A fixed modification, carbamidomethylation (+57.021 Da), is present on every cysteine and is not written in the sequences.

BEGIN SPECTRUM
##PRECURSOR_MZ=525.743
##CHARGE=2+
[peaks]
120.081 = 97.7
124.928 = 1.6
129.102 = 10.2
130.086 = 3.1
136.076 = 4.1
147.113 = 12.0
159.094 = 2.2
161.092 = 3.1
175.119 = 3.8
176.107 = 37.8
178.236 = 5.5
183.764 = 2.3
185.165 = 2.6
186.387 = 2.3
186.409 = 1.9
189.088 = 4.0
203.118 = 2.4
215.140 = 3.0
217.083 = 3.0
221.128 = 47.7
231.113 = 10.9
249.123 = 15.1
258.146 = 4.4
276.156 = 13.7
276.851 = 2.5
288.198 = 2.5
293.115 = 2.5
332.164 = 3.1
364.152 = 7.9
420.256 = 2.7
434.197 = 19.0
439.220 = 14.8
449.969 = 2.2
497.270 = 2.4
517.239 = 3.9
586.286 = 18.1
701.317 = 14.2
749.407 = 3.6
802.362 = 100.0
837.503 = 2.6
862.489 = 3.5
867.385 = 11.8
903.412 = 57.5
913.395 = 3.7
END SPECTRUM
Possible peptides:
1. FTTDFYEK	confident, 99%
Mods: none; Chemical formula: C50H67N9O16; Explained intensity: 78%; Source protein: Valacyclovir hydrolase (LOC113496861, A0A7E5VUK6); Protein positions: 99-106; Neutral mass: 1049.471 Da
Peak identities: {"147.113": "y1", "276.156": "y2", "439.220": "y3", "586.286": "y4", "701.317": "y5", "802.362": "y6", "903.412": "y7", "249.123": "b2", "129.102": "y1-H2O", "130.086": "y1-NH3", "258.146": "y2-H2O", "231.113": "b2-H2O", "332.164": "b3-H2O", "221.128": "a2", "189.088": "int. TD-CO", "217.083": "int. TD", "293.115": "int. YE", "364.152": "int. TDF", "120.081": "immonium F", "136.076": "immonium Y"}

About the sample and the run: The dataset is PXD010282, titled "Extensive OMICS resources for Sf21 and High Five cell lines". Species in the dataset: Spodoptera frugiperda and Trichoplusia ni. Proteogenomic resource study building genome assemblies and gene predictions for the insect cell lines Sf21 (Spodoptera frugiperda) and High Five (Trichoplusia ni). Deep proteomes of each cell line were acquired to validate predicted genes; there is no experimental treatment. Experimental condition: strain: High Five; material: cells; extract: tryptic peptides, high pH reversed-phase prefractionated; method: MaxQuant Andromeda peak list, HCD FTMS. The peptides come from proteins digested with trypsin. Processing: isotope clusters collapsed and converted to charge 1; other peaks left as measured.